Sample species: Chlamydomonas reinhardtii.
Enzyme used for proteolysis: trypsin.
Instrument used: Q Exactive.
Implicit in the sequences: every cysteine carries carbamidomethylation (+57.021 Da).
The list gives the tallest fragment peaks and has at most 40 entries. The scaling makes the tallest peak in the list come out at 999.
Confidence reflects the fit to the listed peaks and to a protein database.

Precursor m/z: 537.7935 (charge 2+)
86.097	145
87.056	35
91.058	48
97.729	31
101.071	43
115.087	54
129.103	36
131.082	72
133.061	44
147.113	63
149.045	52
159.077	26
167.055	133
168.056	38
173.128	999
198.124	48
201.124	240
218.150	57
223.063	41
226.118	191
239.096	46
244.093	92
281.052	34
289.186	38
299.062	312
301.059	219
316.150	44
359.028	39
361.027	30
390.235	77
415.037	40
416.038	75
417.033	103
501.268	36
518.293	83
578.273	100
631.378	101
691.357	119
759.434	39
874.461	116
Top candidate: SLDQIQTAAK - 0.99
Calculated monoisotopic mass: 1073.5717 Da
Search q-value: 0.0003
Protein's organism: Chlamydomonas reinhardtii
Precursor neutral mass: 1073.572 Da
Order taken from the database: S1-L2
Peaks accounted for:
m/z 86.097: imm(L/I)
m/z 101.071: imm(Q)
m/z 129.103: y1-H2O
m/z 147.113: y1
m/z 173.128: a2
m/z 201.124: b2
m/z 218.150: y2
m/z 244.093: DQ internal
m/z 289.186: y3
m/z 316.150: b3
m/z 390.235: y4
m/z 501.268: y5-NH3
m/z 518.293: y5
m/z 631.378: y6
m/z 759.434: y7
m/z 874.461: y8